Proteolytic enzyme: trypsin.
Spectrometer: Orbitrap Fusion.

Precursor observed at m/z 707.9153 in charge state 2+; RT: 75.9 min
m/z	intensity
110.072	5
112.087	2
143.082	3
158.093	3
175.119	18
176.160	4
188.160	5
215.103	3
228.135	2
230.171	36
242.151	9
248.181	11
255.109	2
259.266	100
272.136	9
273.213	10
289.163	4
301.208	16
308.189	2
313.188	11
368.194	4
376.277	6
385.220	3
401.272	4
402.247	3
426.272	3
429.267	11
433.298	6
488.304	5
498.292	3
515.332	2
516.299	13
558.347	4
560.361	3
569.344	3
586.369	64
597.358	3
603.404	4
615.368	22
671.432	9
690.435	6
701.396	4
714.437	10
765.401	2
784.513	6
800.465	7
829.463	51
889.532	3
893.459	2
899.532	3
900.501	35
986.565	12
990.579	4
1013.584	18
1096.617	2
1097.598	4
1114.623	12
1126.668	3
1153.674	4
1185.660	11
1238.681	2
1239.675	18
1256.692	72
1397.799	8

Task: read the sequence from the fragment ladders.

The neutral mass calculated from the precursor m/z 707.9153 and charge 2+ is 1413.816 Da.

Reading from the C-terminal end, the y series starts at water plus a proton (19.018):
y1 175.119: +156.101 = R
y2 289.163: +114.044 = N
y3 402.247: +113.084 = L/I
y4 515.332: +113.085 = L/I
y5 586.369: +71.037 = A
y6 701.396: +115.027 = D
y7 800.465: +99.069 = V
y8 899.532: +99.067 = V
y9 986.565: +87.033 = S
y10 1114.623: +128.058 = Q
Gap between the last y ion and the whole peptide (MH+): 300.20 = A with the terminal +229.16

b series, N-terminal residue first, counted from a proton (1.007):
b1 301.208: +300.201 = A with the terminal +229.16
b2 429.267: +128.059 = Q
b3 516.299: +87.032 = S
b4 615.368: +99.069 = V
b5 714.437: +99.069 = V
b6 829.463: +115.026 = D
b7 900.501: +71.038 = A
b8 1013.584: +113.083 = L/I
b9 1126.668: +113.084 = L/I
MH+ less water exceeds the last b ion by 270.14, corresponding to perhaps N + R (order unknown)

The matching peptide is [TMT6plex]-AQSVVDALLNR; 1413.814 Da is its calculated mass. Caveat: nothing in these steps tells L from I.

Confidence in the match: high, 99%
Fragment ions: 112.087 [immonium R-NH3], 158.093 [y1-NH3+], 175.119 [y1+], 215.103 [int. VD], 228.135 [int. LN], 230.171 [whole tag], 272.136 [y2-NH3+], 273.213 [a1+], 289.163 [y2+], 301.208 [b1+], 385.220 [y3-NH3+], 401.272 [a2+], 402.247 [y3+], 429.267 [b2+], 488.304 [a3+], 498.292 [b3-H2O+], 515.332 [y4+], 516.299 [b3+], 569.344 [y5-NH3+], 586.369 [y5+], 597.358 [b4-H2O+], 615.368 [b4+], 701.396 [y6+], 714.437 [b5+], 800.465 [y7+], 829.463 [b6+], 899.532 [y8+], 900.501 [b7+], 986.565 [y9+], 1013.584 [b8+], 1096.617 [y10-H2O+], 1097.598 [y10-NH3+], 1114.623 [y10+], 1126.668 [b9+]